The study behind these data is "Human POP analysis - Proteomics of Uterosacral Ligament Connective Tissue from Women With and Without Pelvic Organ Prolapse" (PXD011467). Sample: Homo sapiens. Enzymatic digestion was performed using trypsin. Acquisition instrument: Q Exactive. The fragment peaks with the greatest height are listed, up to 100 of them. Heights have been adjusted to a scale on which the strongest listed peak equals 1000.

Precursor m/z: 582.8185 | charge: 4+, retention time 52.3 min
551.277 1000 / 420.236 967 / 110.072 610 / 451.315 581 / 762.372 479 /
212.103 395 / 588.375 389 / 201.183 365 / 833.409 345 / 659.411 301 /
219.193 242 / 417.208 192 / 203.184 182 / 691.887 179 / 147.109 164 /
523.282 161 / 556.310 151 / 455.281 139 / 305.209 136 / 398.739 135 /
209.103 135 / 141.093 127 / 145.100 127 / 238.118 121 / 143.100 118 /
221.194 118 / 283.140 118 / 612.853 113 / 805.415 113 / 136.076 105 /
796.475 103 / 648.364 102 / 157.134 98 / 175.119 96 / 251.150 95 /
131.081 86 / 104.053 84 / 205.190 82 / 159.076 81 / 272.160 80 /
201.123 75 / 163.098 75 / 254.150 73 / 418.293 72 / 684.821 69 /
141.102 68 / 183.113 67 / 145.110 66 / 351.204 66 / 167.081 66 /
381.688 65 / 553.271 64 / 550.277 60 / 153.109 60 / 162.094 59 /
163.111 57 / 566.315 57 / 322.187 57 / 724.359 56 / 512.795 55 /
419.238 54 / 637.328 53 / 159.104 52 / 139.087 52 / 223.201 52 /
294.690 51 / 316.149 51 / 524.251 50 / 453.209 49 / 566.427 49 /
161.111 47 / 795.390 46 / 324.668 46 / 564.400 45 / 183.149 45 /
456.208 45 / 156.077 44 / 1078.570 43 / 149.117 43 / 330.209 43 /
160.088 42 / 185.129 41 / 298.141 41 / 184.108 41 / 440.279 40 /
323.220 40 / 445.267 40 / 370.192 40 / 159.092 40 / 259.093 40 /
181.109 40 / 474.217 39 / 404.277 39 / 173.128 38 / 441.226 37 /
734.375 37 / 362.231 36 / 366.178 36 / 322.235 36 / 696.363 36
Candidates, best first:
  [iTRAQ8plex]-DMPNALSALSDLHAHK[iTRAQ8plex] (prob. 0.99)
Molecular formula: C87[13C]14H166N28[15N]2O30S
Monoisotopic mass: 2327.2517 Da
Mass error: -2.9 ppm
Explained intensity: 65%
Backbone bonds with an ion: 14 of 15
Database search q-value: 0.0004
From protein: Hemoglobin subunit alpha (HBA1, P69905)
Residues: 76-91
Species: Homo sapiens
Measured neutral mass: 2327.245 Da
Stretches of unproven order: P3-N4
Peaks accounted for:
551.28,b2
420.24,b1
110.07,Imm-H
451.32,y1
762.37,b4
212.10,int PN
588.38,y2
833.41,b5
659.41,y3
691.89,y10^2
523.28,a2
556.31,y7^2
455.28,y5^2
305.21,tag ion
398.74,y4^2
209.10,int HA
283.14,int PNA
612.85,y8^2
805.42,a5
796.48,y4
648.36,y9^2
157.13,int AL-CO
251.15,int LH
131.08,int SA-CO
104.05,Imm-M
159.08,int SA
272.16,int ALS
201.12,int LS
254.15,int ALS-H2O
183.11,int LS-H2O
322.19,int LHA
512.80,y6^2
294.69,y2^2
316.15,int LSD
453.21,int SDLH
330.21,y3^2
185.13,int AL
298.14,int LSD-H2O
184.11,int PN-CO
181.11,int HA-CO
173.13,int LS-CO
734.38,a4
366.18,int DLH